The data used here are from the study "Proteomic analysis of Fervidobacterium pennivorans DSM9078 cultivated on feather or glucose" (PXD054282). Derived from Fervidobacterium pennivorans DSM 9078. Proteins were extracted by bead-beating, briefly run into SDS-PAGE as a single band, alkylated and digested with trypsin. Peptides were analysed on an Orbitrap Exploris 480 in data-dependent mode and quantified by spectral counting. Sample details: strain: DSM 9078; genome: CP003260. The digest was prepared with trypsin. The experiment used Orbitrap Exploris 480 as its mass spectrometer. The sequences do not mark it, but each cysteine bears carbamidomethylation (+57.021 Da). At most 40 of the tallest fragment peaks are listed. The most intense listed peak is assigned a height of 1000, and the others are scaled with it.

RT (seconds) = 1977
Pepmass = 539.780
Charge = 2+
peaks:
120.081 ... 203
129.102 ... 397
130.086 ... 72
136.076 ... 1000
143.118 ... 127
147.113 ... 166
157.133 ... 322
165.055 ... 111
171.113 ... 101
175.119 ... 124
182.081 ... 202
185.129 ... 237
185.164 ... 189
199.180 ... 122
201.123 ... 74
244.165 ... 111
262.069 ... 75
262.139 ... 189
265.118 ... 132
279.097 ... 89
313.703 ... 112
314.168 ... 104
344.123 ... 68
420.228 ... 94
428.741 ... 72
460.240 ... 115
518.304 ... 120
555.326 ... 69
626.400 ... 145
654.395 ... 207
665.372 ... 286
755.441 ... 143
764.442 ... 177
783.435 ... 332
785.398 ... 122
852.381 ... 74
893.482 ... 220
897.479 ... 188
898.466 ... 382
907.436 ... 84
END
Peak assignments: 136.076 [imm Y] | 783.435 [b7] | 654.395 [b6] | 182.081 [y1] | 897.479 [b8] | 626.400 [a6] | 755.441 [a7] | 199.180 [a2] | 279.097 [y2-NH3] | 852.381 [y7] | 555.326 [b5]
Leading candidate: IIRDGVENY (almost certain, 99%)
Mods: none; Matched intensity: 36%; Cleavages seen: 5 of 8; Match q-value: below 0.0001; Source protein: NADH:ubiquinone oxidoreductase, NADH-binding (51 kD) subunit (Ferpe_0861, H9UBT2); Position in protein: 369-377; Organism: Fervidobacterium pennivorans; Measured neutral mass: 1077.545 Da; Cleavage: one end was not made by the enzyme; Stretches of unproven order: R3-G5